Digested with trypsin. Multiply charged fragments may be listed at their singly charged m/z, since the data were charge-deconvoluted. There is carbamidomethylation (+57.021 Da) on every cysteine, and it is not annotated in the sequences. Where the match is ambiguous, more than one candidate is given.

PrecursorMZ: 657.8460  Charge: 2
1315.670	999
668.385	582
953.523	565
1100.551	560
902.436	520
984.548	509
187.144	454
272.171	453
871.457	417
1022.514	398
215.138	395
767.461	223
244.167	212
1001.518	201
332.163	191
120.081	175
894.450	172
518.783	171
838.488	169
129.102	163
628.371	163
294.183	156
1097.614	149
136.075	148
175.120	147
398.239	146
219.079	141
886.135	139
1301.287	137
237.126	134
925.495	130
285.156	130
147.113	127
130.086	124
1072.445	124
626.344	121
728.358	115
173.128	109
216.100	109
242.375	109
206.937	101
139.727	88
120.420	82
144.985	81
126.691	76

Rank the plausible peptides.
TLM[Oxidation]DAVGHLVSR (firm, 99%)

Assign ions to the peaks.
175.120  y1+
187.144  a2+
215.138  b2+
668.385  y6+
767.461  y7+
838.488  y8+
953.523  y9+
1100.551  y10+

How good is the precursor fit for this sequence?
From the calculated m/z, 657.8454, an error of +1.0 ppm follows.

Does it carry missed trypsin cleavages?
Missed cleavages: none.

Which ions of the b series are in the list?
b2.